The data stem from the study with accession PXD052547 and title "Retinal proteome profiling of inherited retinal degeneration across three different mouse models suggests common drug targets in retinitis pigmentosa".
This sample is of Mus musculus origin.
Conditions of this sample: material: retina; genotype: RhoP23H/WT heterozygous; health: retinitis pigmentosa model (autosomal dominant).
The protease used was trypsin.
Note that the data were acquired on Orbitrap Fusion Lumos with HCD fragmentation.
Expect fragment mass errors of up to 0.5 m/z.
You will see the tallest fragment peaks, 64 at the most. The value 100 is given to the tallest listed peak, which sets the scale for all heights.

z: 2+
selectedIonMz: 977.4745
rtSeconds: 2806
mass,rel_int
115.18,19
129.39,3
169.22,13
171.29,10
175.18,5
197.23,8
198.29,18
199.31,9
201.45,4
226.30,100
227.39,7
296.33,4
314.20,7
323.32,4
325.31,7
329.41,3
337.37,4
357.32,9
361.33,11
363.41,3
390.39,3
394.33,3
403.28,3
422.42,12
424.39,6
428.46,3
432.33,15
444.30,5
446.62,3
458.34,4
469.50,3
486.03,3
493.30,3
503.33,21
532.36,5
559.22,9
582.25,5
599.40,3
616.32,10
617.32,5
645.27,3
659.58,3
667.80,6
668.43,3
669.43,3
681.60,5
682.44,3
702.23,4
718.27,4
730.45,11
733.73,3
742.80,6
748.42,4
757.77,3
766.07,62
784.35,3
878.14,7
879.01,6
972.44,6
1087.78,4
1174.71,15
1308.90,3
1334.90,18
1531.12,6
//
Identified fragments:
y1 +R 175.18
y3 +GE 361.33
y4 +A 432.33
y6 +LA 616.32
y7 +N 730.45
y9^2 +GQ 458.34
y11 +N(+0.98)G 1087.78
y12 +S 1174.71
y13 +C(+57.02) 1334.90
y15^2 +PV 766.07
b3 +VVP 296.33
b4 +Q 424.39
y6-NH3 599.40
a2 171.29
a5 493.30
y5 or b5-H2O 503.33
y6 isotope 617.32
Putative peptide: VVPQPVC(+57.02)SN(+0.98)GGQNLAAGER
Match confidence: 98%
Calculated monoisotopic mass: 1952.9374 Da
Intensity explained: 37%
Bonds covered: 11 of 18
Protein match: Cyclic nucleotide-gated channel beta-1 (Cngb1, E1AZ71)
Position in protein: 145-163
Taxon: Mus musculus
Precursor neutral mass: 1952.934 Da